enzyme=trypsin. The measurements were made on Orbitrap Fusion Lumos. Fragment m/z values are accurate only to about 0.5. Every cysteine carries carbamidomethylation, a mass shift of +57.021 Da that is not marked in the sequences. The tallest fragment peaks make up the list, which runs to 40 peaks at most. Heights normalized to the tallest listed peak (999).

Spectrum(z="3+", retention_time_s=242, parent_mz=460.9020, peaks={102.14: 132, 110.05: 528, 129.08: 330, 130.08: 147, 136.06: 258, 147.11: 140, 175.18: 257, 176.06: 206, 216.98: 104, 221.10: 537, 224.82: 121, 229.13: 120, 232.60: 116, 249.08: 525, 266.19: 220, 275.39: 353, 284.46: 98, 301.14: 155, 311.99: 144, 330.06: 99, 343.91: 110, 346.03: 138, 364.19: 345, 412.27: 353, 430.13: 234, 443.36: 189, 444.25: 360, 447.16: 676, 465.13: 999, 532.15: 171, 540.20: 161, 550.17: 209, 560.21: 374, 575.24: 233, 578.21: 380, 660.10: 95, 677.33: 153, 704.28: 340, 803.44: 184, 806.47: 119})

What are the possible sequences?
[-17.0265]-QHDTLVEYHKK - very high

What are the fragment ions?
mz,ion
147.11,y1
412.27,y3
575.24,y4
704.28,y5
803.44,y6
249.08,b2
364.19,b3
465.13,b4
578.21,b5
677.33,b6
806.47,b7
129.08,y1-H2O
346.03,b3-H2O
447.16,b4-H2O
560.21,b5-H2O
221.10,a2
110.05,imm. H
136.06,imm. Y

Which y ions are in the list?
y1, y3, y4, y5 and y6.

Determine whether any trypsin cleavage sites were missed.
1 left uncut: after K10.